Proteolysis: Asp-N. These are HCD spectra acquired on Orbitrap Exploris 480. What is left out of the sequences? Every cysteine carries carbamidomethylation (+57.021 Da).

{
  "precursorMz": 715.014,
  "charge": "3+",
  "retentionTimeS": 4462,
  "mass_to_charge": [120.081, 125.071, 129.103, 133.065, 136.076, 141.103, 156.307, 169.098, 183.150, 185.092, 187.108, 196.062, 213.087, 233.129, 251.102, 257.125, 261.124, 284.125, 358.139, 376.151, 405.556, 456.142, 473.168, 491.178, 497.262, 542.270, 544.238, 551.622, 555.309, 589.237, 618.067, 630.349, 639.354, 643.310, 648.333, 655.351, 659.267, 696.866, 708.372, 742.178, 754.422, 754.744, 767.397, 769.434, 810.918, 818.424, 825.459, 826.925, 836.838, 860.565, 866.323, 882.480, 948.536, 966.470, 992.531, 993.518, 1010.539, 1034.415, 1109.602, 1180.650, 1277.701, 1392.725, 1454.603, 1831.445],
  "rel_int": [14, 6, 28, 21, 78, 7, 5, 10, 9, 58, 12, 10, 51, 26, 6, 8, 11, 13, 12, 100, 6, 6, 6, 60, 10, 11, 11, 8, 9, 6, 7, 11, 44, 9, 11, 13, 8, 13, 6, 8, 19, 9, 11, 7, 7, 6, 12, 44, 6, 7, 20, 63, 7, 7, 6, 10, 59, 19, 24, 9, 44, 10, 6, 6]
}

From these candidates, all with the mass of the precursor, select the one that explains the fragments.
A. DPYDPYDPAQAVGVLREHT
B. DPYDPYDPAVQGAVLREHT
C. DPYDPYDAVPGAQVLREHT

Answer: B
Matched b and y fragment ions: 17 for A, 20 for B and 15 for C.

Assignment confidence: high, 90%
Assignments: 136.076 Y immonium; 141.103 internal-PA-CO; 169.098 internal-PA; 185.092 a2; 213.087 b2; 233.129 internal-PY-CO; 257.125 y2; 261.124 internal-PY; 284.125 internal-DPA; 358.139 b3-H2O; 376.151 b3; 473.168 b4-H2O; 491.178 b4; 497.262 y9-NH3++; 542.270 y4; 544.238 internal-PYDPA; 555.309 y10++; 630.349 y12-H2O++; 639.354 y12++; 643.310 internal-PYDPAV; 655.351 y5; 696.866 y13++; 754.422 y6; 825.459 y7; 826.925 y15++; 866.323 b7; 882.480 y8; 992.531 y9-H2O; 993.518 y9-NH3; 1010.539 y9; 1034.415 b9; 1109.602 y10; 1180.650 y11; 1277.701 y12; 1392.725 y13